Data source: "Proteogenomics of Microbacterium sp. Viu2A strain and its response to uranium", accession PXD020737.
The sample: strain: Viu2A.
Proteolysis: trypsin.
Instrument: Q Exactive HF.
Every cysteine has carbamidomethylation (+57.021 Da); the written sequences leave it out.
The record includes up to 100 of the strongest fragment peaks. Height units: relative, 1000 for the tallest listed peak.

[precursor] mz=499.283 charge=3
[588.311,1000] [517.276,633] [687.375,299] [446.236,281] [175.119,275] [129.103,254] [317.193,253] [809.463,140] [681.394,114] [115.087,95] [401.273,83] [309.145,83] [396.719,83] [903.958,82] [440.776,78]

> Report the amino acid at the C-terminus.
It is arginine (R).

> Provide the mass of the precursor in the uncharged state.
The calculation (m/z − 1.00728) × 3 returns 1494.827 Da.

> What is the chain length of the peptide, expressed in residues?
It contains 14 residues.

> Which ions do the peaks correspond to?
y_6 588.311 | y_5 517.276 | y_7 687.375 | y_4 446.236 | y_1 175.119 | y_3 317.193 | b_7 809.463 | b_7-NH3²⁺ 396.719

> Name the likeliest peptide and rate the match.
KLRPGEQVAAEAAR
Certainty: 99%

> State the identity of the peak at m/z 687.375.
m/z: 687.375 | Ion: y_7 | Description: the last 7 residues (VAAEAAR), charge 1+

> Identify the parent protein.
DNA-directed RNA polymerase subunit beta (rpoB, A0A2T7WJE0, Microbacterium testaceum), residues 268 to 281 (shared; other genes: 2).

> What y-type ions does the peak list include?
y1, y3, y4, y5, y6 and y7.